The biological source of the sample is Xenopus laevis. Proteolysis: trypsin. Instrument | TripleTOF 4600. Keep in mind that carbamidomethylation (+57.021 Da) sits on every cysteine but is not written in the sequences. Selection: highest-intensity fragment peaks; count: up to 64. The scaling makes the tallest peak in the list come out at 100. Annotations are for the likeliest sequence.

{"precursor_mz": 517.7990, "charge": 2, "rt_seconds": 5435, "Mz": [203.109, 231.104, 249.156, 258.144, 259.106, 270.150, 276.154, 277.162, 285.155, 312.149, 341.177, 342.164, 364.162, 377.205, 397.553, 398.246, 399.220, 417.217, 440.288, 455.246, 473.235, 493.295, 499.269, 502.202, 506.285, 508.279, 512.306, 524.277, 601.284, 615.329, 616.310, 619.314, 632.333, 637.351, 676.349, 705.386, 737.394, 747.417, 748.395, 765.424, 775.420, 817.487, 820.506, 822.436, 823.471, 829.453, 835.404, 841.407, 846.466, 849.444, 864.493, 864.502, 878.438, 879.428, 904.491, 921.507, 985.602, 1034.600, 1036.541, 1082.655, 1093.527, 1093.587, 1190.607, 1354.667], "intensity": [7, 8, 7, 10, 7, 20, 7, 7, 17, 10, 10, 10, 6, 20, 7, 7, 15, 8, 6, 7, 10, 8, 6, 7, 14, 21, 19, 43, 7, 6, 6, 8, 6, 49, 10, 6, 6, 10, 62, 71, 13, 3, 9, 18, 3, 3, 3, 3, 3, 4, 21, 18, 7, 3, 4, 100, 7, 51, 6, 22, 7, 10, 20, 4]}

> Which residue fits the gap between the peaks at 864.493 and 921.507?
That is a gap of 57.014, so it matches glycine (G) (residue mass 57.021).

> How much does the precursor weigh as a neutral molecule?
Computed: 1033.583 Da. Method: (m/z − 1.00728) × 2.

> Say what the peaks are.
[(276.154, "y2 +EK"), (377.205, "y3 +T"), (524.277, "y4 +F"), (637.351, "y5 +I"), (765.424, "y6 +Q"), (864.493, "y7 +V"), (921.507, "y8 +G"), (398.246, "b4"), (258.144, "y2-H2O"), (747.417, "y6-H2O"), (748.395, "y6-NH3"), (846.466, "y7-H2O"), (904.491, "y8-NH3"), (1034.600, "prec")]

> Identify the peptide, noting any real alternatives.
LGVQIFTEK
How sure: secure, 99%
Alternative assignments: -